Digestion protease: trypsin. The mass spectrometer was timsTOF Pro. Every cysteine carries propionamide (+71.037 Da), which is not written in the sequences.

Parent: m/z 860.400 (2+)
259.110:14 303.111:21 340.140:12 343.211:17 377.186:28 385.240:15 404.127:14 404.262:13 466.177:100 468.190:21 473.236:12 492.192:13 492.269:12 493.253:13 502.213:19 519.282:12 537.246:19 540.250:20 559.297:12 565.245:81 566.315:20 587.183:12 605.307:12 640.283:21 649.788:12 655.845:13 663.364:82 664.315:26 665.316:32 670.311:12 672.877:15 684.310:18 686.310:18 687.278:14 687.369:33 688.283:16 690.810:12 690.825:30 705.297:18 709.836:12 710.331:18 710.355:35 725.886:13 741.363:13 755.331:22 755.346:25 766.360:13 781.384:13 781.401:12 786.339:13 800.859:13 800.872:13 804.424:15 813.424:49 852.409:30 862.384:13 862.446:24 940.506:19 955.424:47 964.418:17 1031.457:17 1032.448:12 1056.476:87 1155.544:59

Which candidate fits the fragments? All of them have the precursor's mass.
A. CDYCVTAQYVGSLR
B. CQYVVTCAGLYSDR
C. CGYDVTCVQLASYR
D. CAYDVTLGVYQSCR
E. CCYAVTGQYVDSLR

Best fit: B

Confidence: 99%
What each peak is:
303.111,b2
466.177,b3
537.246,a4
540.250,y4
565.245,b4
664.315,b5
710.355,y6
781.384,y7
955.424,y8
1056.476,y9
1155.544,y10